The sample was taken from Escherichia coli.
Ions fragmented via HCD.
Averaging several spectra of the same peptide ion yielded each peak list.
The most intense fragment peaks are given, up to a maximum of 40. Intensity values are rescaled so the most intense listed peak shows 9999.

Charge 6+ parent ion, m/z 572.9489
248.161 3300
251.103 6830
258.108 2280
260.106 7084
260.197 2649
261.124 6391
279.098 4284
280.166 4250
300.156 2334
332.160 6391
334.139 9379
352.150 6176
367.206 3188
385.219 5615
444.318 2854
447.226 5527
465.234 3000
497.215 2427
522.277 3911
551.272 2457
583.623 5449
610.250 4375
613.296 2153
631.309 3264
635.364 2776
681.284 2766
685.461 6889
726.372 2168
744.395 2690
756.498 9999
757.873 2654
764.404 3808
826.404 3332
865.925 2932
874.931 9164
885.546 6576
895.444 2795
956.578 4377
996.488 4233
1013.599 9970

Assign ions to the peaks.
[(248.16, "y2 +TK"), (385.22, "y3 +H"), (522.28, "y4 +H"), (635.36, "y5 +I"), (764.40, "y6 +E"), (895.44, "y7 +M"), (996.49, "y8 +T"), (757.87, "y12++"), (826.40, "y13++ +H"), (551.27, "y13+++"), (874.93, "y14++ +P"), (583.62, "y14+++"), (251.10, "b2 +SY"), (352.15, "b3 +T"), (465.23, "b4 +L"), (367.21, "y3-H2O"), (865.93, "y14-H2O++"), (334.14, "b3-H2O"), (447.23, "b4-H2O"), (631.31, "b6-H2O"), (744.40, "b7-H2O"), (261.12, "PY internal"), (279.10, "YD internal"), (300.16, "DAL internal"), (332.16, "PYA internal"), (497.22, "PHFD internal"), (610.25, "PYAYD internal"), (681.28, "PYAYDA internal")]

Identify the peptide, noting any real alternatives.
SYTLPSLPYAYDALEPHFDKQTMEIHHTK, 99%

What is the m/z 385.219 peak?
m/z 385.219: y3, the last 3 residues (HTK), charge 1+.

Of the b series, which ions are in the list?
b2, b3 and b4.